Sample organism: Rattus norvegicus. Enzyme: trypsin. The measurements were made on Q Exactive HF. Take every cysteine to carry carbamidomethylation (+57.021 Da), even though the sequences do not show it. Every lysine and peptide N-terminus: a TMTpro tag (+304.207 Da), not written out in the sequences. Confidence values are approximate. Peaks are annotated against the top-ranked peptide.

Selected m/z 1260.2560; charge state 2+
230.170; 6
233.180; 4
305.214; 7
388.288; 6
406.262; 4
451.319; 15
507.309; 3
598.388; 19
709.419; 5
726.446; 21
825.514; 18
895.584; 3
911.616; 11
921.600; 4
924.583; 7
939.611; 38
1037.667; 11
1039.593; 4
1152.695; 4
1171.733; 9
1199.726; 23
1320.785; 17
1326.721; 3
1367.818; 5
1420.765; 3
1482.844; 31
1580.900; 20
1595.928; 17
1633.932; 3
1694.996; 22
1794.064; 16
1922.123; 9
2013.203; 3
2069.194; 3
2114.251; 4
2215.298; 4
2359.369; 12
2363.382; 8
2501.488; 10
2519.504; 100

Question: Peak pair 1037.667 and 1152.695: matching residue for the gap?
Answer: Observed difference: 115.028. Matching residue: aspartate (D). Residue mass: 115.027.

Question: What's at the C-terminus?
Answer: Residue: lysine (K).

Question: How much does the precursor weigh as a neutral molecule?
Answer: 2518.497 Da, obtained as 2 × (m/z − 1.00728).

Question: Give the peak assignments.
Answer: 451.319 is y_1 +K, 598.388 is y_2 +F, 726.446 is y_3 +Q, 825.514 is y_4 +V, 924.583 is y_5 +V, 1037.667 is y_6 +I, 1152.695 is y_7 +D, 1320.785 is y_9 +PA, 1580.900 is y_11 +PY, 2013.203 is y_12 +K, 2114.251 is y_13 +T, 406.262 is b_1 +T, 507.309 is b_2 +T, 939.611 is b_3 +K, 1199.726 is b_5 +PY, 1367.818 is b_7 +PA, 1482.844 is b_8 +D, 1595.928 is b_9 +I, 1694.996 is b_10 +V, 1794.064 is b_11 +V, 1922.123 is b_12 +Q, 2069.194 is b_13 +F, 709.419 is y_3-17, 921.600 is b_3-18, 911.616 is a_3, 1171.733 is a_5, 2519.504 is precursor, 305.214 is tag ion

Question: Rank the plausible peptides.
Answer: TTKPYPADIVVQFK
Est. probability: 0.99

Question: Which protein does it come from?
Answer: Contactin-1 (Cntn1, Q63198), residues 236 to 249.

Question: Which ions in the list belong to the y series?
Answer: y1, y2, y3, y4, y5, y6, y7, y9, y11, y12 and y13.

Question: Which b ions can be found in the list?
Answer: b1, b2, b3, b5, b7, b8, b9, b10, b11, b12 and b13.

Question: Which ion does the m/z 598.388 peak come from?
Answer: The ion y_2 accounts for m/z 598.388: the last 2 residues (FK), charge 1+.